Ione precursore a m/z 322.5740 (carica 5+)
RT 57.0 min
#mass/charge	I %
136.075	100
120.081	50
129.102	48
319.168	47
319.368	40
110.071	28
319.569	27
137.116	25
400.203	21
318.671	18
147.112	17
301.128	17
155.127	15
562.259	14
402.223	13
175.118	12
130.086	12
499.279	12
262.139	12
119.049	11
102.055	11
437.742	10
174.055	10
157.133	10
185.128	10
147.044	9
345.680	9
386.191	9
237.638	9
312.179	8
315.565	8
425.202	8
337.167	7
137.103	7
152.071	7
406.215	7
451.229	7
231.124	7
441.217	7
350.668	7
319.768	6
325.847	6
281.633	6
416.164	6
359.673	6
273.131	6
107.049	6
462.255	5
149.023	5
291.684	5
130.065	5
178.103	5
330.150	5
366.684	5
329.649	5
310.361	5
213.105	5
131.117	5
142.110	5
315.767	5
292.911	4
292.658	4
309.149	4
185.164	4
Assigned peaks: 110.07: immonium H | 120.08: immonium F | 129.10: b2^2+ | 130.09: y1-NH3 | 136.08: immonium Y | 147.11: y1 | 157.13: int(AL-CO) | 178.10: b3-NH3^2+ | 185.13: int(AL) | 213.11: y3^2+ | 262.14: y2 | 273.13: int(HY-CO) | 281.63: y4^2+ | 301.13: int(HY) | 309.15: b5-NH3^2+ | 319.17: precursor-NH3^5+ | 319.37: precursor-NH3^5+ iso1 | 319.57: precursor-NH3^5+ iso2 | 319.77: precursor-NH3^5+ iso3 | 325.85: y8^3+ | 337.17: y5-NH3^2+ | 345.68: y5^2+ | 359.67: b6-NH3^2+ | 402.22: y6^2+ | 425.20: y3 | 437.74: y7^2+ | 562.26: y4
Ranked matches: {"KKDFDTALKHYDK": "99%"}
PTMs: none; Molecular formula: C73H113N19O22; Calculated monoisotopic mass: 1607.8308 Da; Error: +1.8 ppm; Share of listed intensity explained: 63%; Protein match: Stress-induced-phosphoprotein 1 (STIP1, P31948); Protein's organism: Homo sapiens

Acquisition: Source organism: Homo sapiens. Sample conditions: material: prostate tissue (FFPE radical prostatectomy); extract: whole cell protein extract, SAX fractionated; method: Super-SILAC spike-in reference, Q Exactive. enzyme=trypsin. Fragmentation method: HCD.